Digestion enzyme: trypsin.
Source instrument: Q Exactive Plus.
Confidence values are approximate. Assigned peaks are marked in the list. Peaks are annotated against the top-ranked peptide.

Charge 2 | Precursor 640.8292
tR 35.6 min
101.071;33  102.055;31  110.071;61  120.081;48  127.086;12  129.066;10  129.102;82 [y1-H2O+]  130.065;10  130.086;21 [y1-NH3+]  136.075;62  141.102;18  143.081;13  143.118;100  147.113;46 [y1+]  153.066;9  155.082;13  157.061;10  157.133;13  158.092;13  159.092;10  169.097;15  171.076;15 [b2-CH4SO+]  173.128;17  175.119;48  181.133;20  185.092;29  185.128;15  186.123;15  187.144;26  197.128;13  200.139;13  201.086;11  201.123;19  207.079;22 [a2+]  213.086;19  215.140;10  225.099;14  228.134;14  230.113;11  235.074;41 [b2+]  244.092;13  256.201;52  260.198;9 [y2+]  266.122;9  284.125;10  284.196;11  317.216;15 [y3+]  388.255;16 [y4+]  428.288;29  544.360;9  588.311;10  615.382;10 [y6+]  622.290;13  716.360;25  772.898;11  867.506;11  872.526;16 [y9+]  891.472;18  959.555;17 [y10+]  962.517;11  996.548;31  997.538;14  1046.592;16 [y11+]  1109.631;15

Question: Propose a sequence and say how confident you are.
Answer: M[Oxidation]SSSGSLNLAGIK
Chance of being right: 0.99
Other possibilities: nothing close

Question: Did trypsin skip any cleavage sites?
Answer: The peptide contains none.

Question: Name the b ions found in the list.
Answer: b2.

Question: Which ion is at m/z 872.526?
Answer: The signal at m/z 872.526 is annotated y9+: the last 9 residues (GSLNLAGIK), charge 1+.